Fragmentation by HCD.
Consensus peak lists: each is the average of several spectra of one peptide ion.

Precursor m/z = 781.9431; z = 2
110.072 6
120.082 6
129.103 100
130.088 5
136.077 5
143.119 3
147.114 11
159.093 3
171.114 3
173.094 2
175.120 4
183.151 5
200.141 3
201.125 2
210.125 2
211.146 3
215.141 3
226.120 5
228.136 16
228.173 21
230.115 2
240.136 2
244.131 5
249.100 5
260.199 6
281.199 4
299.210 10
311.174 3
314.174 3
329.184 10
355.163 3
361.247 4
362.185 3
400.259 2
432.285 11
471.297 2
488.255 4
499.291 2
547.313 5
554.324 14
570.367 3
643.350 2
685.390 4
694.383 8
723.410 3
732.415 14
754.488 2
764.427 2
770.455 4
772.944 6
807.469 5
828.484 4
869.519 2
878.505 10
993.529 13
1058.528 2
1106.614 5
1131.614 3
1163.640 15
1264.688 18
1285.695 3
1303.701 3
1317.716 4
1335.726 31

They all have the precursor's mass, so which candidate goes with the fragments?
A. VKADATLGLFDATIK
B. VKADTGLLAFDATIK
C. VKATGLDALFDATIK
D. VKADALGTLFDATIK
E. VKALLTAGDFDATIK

VKATGLDALFDATIK, labeled C.

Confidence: confident, 99%
Annotated peaks: imm F = 120.082, y_1-H2O = 129.103, y_1-NH3 = 130.088, internal-GL-CO = 143.119, y_1 = 147.114, internal-GL = 171.114, internal-AT = 173.094, internal-KA = 200.141, b_2-NH3 = 211.146, internal-TI = 215.141, b_2 = 228.173, internal-ATG = 230.115, y_2 = 260.199, b_3-H2O = 281.199, b_3 = 299.210, y_3 = 361.247, b_4 = 400.259, y_4 = 432.285, y_5 = 547.313, b_6 = 570.367, b_13-H2O++ = 643.350, b_7 = 685.390, y_6 = 694.383, y_14-H2O++ = 723.410, y_14++ = 732.415, precursor-H2O++ = 772.944, y_7 = 807.469, b_9 = 869.519, y_8 = 878.505, y_9 = 993.529, y_10 = 1106.614, b_11 = 1131.614, y_11 = 1163.640, y_12 = 1264.688, b_13-H2O = 1285.695, b_13 = 1303.701, y_13-H2O = 1317.716, y_13 = 1335.726